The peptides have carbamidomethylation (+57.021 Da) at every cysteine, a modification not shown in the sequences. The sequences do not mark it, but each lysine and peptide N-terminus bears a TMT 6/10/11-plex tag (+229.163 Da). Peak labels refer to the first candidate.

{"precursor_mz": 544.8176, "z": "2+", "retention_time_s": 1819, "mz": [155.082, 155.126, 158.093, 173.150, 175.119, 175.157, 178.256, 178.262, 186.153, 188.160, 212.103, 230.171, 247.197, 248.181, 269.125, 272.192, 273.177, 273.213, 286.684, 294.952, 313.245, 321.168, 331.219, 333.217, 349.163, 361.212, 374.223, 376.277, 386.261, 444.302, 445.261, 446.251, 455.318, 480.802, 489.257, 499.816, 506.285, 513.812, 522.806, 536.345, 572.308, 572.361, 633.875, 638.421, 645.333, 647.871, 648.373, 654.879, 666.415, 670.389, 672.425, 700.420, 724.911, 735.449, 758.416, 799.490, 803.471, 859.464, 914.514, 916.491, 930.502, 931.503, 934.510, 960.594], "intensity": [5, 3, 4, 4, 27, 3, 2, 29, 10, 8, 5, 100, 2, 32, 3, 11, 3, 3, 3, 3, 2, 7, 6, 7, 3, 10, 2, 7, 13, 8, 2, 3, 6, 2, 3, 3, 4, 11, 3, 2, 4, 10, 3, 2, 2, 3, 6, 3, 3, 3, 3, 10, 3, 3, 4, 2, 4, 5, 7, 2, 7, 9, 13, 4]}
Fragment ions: 230.171: cleaved tag | 175.119: y1 | 572.361: b3 | 700.420: b4 | 444.302: b2 | 914.514: b6 | 331.219: b1 | 158.093: y1-17 | 758.416: y6 | 672.425: a4 | 799.490: b5 | 645.333: y5
ID: TLQQVDR, very high
Calculated monoisotopic mass: 1087.6189 Da
Matched intensity: 38%
Bond coverage: 6 of 6
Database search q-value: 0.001
Species: Cricetulus griseus
Observed mass: 1087.621 Da
Order taken from the database: none

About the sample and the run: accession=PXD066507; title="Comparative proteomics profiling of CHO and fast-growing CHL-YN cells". In terms of species, the sample is from Cricetulus griseus. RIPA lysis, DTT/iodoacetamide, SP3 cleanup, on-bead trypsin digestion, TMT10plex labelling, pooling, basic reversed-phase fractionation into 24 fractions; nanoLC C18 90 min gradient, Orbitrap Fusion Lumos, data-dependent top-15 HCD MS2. The sample: tmt channels: CHO-K1-IgG cells, CHL-YN-IgG cells, lung tissue (triplicates); fraction: 24. Enzymatic digestion was performed using trypsin. The mass spectrometer used was Orbitrap Fusion Lumos, with HCD as the fragmentation method.